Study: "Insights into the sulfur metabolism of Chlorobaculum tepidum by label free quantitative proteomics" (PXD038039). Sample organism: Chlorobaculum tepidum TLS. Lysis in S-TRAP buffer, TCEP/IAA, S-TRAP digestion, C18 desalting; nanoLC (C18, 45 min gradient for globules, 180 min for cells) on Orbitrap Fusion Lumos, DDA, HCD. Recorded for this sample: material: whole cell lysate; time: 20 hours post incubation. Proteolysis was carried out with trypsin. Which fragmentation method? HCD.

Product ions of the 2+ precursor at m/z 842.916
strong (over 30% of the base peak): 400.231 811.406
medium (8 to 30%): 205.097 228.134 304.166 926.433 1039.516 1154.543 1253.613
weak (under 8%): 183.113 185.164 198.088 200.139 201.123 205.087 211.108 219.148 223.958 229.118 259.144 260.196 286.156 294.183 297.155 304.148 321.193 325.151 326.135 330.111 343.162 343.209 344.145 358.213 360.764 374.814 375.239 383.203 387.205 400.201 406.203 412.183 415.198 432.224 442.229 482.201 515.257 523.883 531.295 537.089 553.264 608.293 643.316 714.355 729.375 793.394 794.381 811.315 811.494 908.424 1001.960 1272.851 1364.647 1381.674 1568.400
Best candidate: GFVQVDLDPAQDGPAR, 0.99
PTMs: none | Elemental formula: C73H113N21O25 | Theoretical neutral mass: 1683.8216 Da | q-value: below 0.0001 | Protein: Uncharacterized protein (CT0680, Q8KEK8) | Protein positions: 168-183 | Residues whose order the peaks leave open: G1-F2, P14-R16
Ions assigned: 811.406 [y8], 400.231 [y4], 1154.543 [y11], 228.134 [int. VQ], 205.097 [b2], 1253.613 [y12], 926.433 [y9], 1039.516 [y10], 304.166 [b3], 794.381 [y8-NH3], 1381.674 [y13], 200.139 [int. VQ-CO], 515.257 [y5], 343.162 [int. QVD], 432.224 [b4], 412.183 [int. DPAQ], 201.123 [int. DL-CO], 1364.647 [y13-NH3], 229.118 [int. DL], 793.394 [y8-H2O], 643.316 [y6], 714.355 [y7], 297.155 [int. PAQ], 343.209 [y3], 344.145 [int. DLD], 415.198 [b4-NH3], 286.156 [b3-H2O], 908.424 [y9-H2O], 531.295 [b5], 406.203 [y8²⁺], 442.229 [int. VQVD], 383.203 [y4-NH3]